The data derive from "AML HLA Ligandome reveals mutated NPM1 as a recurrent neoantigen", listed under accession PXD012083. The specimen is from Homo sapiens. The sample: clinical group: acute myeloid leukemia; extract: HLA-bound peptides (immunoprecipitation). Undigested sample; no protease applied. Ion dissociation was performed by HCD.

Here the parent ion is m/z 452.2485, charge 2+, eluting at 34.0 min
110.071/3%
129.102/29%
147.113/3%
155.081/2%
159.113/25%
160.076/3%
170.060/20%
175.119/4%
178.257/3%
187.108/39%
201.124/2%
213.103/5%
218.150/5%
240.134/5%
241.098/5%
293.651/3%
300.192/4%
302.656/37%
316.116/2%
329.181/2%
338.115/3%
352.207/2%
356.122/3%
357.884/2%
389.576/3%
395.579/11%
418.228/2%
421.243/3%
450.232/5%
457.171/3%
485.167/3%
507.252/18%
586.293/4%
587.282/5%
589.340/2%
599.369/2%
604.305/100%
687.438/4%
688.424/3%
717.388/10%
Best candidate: SVIPGSTSR [secure]
Chemical formula: C37H66N12O14
Calculated monoisotopic mass: 902.4821 Da
Mass error: +0.3 ppm
Explained intensity: 66%
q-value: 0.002
Protein match: Calcium/calmodulin-dependent protein kinase kinase 1 (CAMKK1, Q8N5S9)
Location: 52-60
Interpreted peaks: 155.08 = int. PG; 159.11 = a2; 175.12 = y1; 187.11 = b2; 293.65 = y6-H2O 2+; 300.19 = b3; 302.66 = y6 2+; 450.23 = y4; 507.25 = y5; 586.29 = y6-H2O; 587.28 = y6-NH3; 604.31 = y6; 717.39 = y7